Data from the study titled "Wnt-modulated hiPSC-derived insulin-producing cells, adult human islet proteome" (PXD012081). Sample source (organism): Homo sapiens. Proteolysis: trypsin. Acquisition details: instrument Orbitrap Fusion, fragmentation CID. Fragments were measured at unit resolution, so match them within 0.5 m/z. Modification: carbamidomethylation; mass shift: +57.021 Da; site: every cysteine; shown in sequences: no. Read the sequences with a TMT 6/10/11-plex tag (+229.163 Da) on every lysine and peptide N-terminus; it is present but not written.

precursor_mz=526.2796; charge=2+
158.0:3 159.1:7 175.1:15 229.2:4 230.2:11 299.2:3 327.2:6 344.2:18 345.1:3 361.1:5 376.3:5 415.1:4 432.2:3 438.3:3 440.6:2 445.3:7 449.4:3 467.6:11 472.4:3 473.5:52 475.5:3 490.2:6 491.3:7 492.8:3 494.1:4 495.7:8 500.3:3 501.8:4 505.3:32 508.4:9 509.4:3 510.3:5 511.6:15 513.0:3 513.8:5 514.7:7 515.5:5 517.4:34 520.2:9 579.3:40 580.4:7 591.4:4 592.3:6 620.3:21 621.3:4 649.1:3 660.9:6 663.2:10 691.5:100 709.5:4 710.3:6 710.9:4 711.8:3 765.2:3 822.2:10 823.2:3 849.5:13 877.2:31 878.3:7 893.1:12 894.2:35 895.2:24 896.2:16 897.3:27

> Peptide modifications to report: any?
Nope.

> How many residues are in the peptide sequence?
Peptide length = 7 residues.

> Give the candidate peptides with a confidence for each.
GGEFAWR
ID confidence: confident

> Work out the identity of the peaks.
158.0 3 y1-NH3
159.1 7 immonium W
175.1 15 y1
229.2 4 ?
230.2 11 ?
299.2 3 ?
327.2 6 ?
344.2 18 b2
345.1 3 ?
361.1 5 y2
376.3 5 ?
415.1 4 ?
432.2 3 y3
438.3 3 ?
440.6 2 ?
445.3 7 a3
449.4 3 ?
467.6 11 ?
472.4 3 ?
473.5 52 b3
475.5 3 ?
490.2 6 ?
491.3 7 ?
492.8 3 ?
494.1 4 ?
495.7 8 ?
500.3 3 ?
501.8 4 ?
505.3 32 ?
508.4 9 ?
509.4 3 ?
510.3 5 ?
511.6 15 ?
513.0 3 ?
513.8 5 ?
514.7 7 ?
515.5 5 ?
517.4 34 parent-H2O^2
520.2 9 ?
579.3 40 y4
580.4 7 y4+i
591.4 4 ?
592.3 6 ?
620.3 21 b4
621.3 4 b4+i
649.1 3 ?
660.9 6 ?
663.2 10 ?
691.5 100 b5
709.5 4 ?
710.3 6 ?
710.9 4 ?
711.8 3 ?
765.2 3 ?
822.2 10 ?
823.2 3 ?
849.5 13 a6
877.2 31 b6
878.3 7 b6+i
893.1 12 ?
894.2 35 ?
895.2 24 ?
896.2 16 ?
897.3 27 ?

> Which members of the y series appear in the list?
y1, y2, y3 and y4.